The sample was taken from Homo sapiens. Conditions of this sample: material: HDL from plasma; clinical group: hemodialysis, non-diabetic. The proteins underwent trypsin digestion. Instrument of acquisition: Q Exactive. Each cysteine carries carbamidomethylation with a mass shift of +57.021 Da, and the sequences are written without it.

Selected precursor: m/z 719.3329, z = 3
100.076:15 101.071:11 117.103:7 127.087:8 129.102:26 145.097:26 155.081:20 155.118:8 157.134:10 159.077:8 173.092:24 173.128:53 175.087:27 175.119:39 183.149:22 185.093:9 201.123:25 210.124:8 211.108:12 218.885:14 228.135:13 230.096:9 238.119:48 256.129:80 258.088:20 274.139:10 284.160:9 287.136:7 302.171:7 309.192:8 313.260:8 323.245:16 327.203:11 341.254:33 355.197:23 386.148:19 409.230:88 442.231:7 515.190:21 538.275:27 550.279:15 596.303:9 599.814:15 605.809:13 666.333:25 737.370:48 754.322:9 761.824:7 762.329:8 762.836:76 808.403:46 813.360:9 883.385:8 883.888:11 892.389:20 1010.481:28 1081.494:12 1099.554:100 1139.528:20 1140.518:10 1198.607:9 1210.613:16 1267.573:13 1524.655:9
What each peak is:
101.071 imm. Q
145.097 a2
155.081 b2-H2O
159.077 int TG
173.092 b2
173.128 int TV-CO
175.119 y1
201.123 int TV
256.129 b3-H2O
274.139 b3
284.160 int TTV-H2O
302.171 int TTV
355.197 b4-H2O
386.148 int PCQ
409.230 y3
515.190 int PCQE
538.275 y4
666.333 y5
737.370 y6
754.322 y12-NH3 2+
762.836 y12 2+
808.403 y7
813.360 y13 2+
883.385 y15-H2O 2+
883.888 y15-NH3 2+
892.389 y15 2+
1010.481 y8
1139.528 y9
1267.573 y10
1524.655 y12
Leading candidate: ATTVTGTPCQEW(ox)AAQEPHR (90%)
Modified residues: oxidation on W12 | Precursor mass error: +0.7 ppm | Intensity explained: 59% | Cleavages seen: 14 of 18 | Organism: Homo sapiens